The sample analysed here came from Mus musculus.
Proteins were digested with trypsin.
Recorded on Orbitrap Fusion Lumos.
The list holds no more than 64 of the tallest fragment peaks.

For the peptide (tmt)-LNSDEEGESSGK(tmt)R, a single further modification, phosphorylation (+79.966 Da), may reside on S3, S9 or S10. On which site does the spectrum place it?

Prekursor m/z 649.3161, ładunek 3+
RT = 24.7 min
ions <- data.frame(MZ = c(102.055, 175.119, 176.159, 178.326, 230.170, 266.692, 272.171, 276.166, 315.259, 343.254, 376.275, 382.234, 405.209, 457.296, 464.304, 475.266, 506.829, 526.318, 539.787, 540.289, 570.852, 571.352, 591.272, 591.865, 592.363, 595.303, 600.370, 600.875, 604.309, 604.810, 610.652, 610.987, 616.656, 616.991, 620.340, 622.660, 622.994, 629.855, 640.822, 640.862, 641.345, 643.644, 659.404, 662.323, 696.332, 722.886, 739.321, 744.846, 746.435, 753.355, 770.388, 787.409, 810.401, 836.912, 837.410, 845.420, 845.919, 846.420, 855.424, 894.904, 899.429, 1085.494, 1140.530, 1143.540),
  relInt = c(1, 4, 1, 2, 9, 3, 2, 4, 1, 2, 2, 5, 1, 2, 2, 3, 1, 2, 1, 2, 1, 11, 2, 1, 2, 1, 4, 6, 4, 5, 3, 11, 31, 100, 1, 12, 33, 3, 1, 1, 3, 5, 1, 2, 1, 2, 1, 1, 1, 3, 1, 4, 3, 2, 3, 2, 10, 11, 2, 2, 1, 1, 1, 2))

The modification is assigned to S3: (tmt)-LNS(ph)DEEGESSGK(tmt)R. y5^2+ at 382.234, y7^2+ at 475.266 and y9^2+ at 604.309 will fit S3 but will not fit S9. y5^2+ at 382.234, y7^2+ at 475.266 and y9^2+ at 604.309 can be explained by S3 but not by S10.

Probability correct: 99%
Ions assigned:
Imm-E: 102.055
y1: 175.119
whole tag: 230.170
y2^2+: 266.692
a1: 315.259
b1: 343.254
y5^2+: 382.234
b2: 457.296
y7^2+: 475.266
b3-H3PO4: 526.318
y8^2+: 539.787
y9-H2O^2+: 595.303
y9^2+: 604.309
y9^2+ isotope: 604.810
precursor-H3PO4^3+: 616.656
b4-H3PO4: 641.345
y4-NH3: 659.404
y11-H3PO4^2+: 696.332
b4: 739.321
y5-NH3: 746.435
y12-H3PO4^2+: 753.355
b5-H3PO4: 770.388
b6-H3PO4: 899.429
b8-H3PO4: 1085.494